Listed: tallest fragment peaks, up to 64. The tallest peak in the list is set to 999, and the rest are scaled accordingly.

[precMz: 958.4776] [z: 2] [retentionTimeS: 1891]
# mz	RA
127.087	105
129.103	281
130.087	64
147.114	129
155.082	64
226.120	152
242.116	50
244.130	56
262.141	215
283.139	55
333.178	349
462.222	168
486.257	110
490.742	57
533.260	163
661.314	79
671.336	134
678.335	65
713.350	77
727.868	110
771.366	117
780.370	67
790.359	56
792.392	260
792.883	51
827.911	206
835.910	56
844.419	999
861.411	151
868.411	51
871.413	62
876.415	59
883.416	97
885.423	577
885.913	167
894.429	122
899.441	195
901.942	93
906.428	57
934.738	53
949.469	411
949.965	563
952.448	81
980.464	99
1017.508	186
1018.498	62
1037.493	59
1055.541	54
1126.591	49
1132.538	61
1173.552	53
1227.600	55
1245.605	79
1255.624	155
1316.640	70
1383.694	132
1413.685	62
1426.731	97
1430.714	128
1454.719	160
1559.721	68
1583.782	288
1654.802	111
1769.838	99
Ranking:
1) LDKENALDRAEQAEADK	possible
2) LDKENAIDRAEQAEADK	possible
Leucine and isoleucine cannot be told apart here.
Peaks accounted for under the best match: [(129.103, "y1-18"), (130.087, "y1-17"), (147.114, "y1"), (244.130, "y2-18"), (262.141, "y2"), (333.178, "y3"), (462.222, "y4"), (486.257, "b4"), (533.260, "y5"), (661.314, "y6"), (671.336, "b6"), (727.868, "b13^2"), (771.366, "y14-18^2"), (780.370, "y14^2"), (790.359, "y7"), (792.392, "b14^2"), (827.911, "b15^2"), (835.910, "y15-17^2"), (844.419, "y15^2"), (861.411, "y8"), (876.415, "b16-18^2"), (885.423, "b16^2"), (899.441, "b8"), (901.942, "y16^2"), (949.469, "precursor-18^2"), (949.965, "precursor-17^2"), (1017.508, "y9"), (1055.541, "b9"), (1126.591, "b10"), (1132.538, "y10"), (1227.600, "y11-18"), (1245.605, "y11"), (1255.624, "b11"), (1316.640, "y12"), (1383.694, "b12"), (1413.685, "y13-17"), (1426.731, "a13"), (1430.714, "y13"), (1454.719, "b13"), (1559.721, "y14"), (1583.782, "b14"), (1654.802, "b15"), (1769.838, "b16")]

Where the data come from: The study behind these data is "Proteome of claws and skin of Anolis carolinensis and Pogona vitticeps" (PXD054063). The study's record names Anolis carolinensis and Pogona vitticeps. Recorded for this sample: material: back skin. Digestion: trypsin. The spectra come from Orbitrap Exploris 480, and fragmentation was by HCD.